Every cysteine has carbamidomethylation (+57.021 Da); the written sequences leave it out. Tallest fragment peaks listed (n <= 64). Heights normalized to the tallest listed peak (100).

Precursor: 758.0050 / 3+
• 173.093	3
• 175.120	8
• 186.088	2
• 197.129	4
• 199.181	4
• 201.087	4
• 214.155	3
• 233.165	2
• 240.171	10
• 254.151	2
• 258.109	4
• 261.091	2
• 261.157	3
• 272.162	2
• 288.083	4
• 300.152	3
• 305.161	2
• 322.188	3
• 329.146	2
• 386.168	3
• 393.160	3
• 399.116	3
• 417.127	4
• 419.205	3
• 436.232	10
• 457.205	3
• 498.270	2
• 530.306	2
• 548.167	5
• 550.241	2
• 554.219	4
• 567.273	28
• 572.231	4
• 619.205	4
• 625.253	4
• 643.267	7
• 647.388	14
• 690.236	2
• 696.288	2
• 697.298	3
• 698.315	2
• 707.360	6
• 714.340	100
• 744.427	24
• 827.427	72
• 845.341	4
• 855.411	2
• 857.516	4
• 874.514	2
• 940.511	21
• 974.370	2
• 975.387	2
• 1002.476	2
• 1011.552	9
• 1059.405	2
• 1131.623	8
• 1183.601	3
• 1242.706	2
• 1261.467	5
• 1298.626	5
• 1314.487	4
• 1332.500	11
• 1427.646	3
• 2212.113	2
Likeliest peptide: AEGQADAAMEDGDALIFMNFR - 99%
Calculated monoisotopic mass: 2270.9936 Da
Error: -0.2 ppm
Share of listed intensity explained: 72%
Backbone bonds with an ion: 17 of 20
Stretches of unproven order: A1-E2, A8-M9, G12-D13
Marked peaks: 175.120 -> y1 +R, 322.188 -> y2 +F, 436.232 -> y3 +N, 567.273 -> y4 +M, 714.340 -> y5 +F, 827.427 -> y6 +I, 940.511 -> y7 +L, 1011.552 -> y8 +A, 1183.601 -> y10 +GD, 1298.626 -> y11 +D, 201.087 -> b2 +AE, 258.109 -> b3 +G, 386.168 -> b4 +Q, 457.205 -> b5 +A, 572.231 -> b6 +D, 643.267 -> b7 +A, 845.341 -> b9 +AM, 1261.467 -> b13, 1332.500 -> b14 +A, 305.161 -> y2-NH3, 419.205 -> y3-NH3, 550.241 -> y4-NH3, 554.219 -> b6-H2O, 625.253 -> b7-H2O, 696.288 -> b8-H2O, 1314.487 -> b14-H2O, 173.093 -> a2, 186.088 -> GQ internal, 261.091 -> ME internal, 288.083 -> DGD internal, 329.146 -> ADAA internal, 393.160 -> FMN internal, 417.127 -> EDGD internal

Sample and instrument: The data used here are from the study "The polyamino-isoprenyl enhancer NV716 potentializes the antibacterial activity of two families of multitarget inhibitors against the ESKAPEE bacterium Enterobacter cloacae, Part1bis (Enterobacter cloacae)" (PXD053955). Sample: Enterobacter cloacae. Sample details: strain: ATCC 23355; material: cell lysate; extract: streptavidin enrichment of click-labelled proteins. Peptides were generated by digestion with trypsin. Instrument = Q Exactive Plus. These are deconvoluted peaks, so an ion of higher charge, the precursor included, can appear at its 1+ m/z.